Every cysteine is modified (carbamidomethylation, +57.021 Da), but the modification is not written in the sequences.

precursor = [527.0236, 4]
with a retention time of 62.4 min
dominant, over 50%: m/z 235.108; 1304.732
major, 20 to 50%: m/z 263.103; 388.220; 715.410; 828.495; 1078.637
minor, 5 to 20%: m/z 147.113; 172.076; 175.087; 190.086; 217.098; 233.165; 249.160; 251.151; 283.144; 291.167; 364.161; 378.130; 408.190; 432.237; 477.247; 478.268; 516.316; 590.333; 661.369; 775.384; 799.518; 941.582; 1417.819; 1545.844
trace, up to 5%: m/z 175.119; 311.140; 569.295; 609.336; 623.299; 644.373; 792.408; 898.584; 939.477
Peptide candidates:
  DFDFYLPEHLIAQKPSGK 99%
Modified residues: none
Formula: C99H145N23O28
Calculated mass: 2104.0629 Da
Intensity explained: 74%
Bonds covered: 13 of 17
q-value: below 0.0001
Source protein: S-adenosylmethionine:tRNA ribosyltransferase-isomerase (queA, A0A0B7GQ30)
Fragment matches: y1 (147.11), a2 (235.11), int HL (251.15), b2 (263.10), int FY-CO (283.14), y3 (291.17), int FY (311.14), int PEH (364.16), b3 (378.13), y4 (388.22), int LPEH (477.25), y5 (516.32), int PEHLI (590.33), y6 (644.37), int PEHLIA (661.37), y7 (715.41), y8 (828.50), y9 (941.58), y10 (1078.64), y12 (1304.73), y13 (1417.82)

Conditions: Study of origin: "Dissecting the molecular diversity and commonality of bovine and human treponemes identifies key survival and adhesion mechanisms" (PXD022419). Experimental condition: organism: Treponema phagedenis; material: cell pellet. Digestion protease: trypsin. Mass spectrometer: Q Exactive.